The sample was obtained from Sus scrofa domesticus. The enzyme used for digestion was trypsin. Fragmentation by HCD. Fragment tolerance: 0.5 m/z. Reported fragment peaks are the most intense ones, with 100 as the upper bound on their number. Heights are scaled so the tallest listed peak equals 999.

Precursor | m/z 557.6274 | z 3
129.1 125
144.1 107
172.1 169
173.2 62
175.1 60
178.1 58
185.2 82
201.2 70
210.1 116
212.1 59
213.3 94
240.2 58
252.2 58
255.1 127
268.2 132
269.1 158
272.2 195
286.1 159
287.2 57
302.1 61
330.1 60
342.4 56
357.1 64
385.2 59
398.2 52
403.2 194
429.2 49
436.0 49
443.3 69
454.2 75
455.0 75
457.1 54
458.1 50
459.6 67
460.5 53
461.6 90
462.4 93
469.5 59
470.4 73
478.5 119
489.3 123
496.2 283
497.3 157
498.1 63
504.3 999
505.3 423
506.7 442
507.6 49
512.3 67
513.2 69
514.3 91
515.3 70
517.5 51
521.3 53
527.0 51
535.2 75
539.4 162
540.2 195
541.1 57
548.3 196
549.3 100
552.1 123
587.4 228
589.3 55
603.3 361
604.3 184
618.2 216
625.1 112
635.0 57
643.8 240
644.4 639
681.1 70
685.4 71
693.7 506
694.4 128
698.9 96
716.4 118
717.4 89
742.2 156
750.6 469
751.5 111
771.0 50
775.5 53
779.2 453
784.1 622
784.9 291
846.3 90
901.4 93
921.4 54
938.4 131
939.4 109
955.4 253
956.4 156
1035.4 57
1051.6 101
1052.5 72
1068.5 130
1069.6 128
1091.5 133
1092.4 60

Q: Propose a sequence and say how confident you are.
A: NGNVLREGDLVTMPR
Probability: 0.99

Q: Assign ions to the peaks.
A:
mz,ion
175.1,y1
272.2,y2
403.2,y3
504.3,y4
603.3,y5
302.1,y5++
716.4,y6
587.4,y10++
643.8,y11++
693.7,y12++
750.6,y13++
779.2,y14++
172.1,b2
286.1,b3
955.4,b9
478.5,b9++
1068.5,b10
255.1,y2-NH3
268.2,b3-H2O
269.1,b3-NH3
505.3,y4 13C
604.3,y5 13C
956.4,b9 13C

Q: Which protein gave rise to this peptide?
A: Glutathione hydrolase 1 proenzyme (GGT1, P20735), residues 197 to 211; the same sequence is also encoded elsewhere (other genes: 5).

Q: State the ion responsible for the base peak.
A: m/z 504.3 represents y4, namely the last 4 residues (TMPR), charge 1+.

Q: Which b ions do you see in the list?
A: b2, b3, b9 and b10.

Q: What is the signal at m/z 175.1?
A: For m/z 175.1, the assignment is y1: the last residue (R), charge 1+.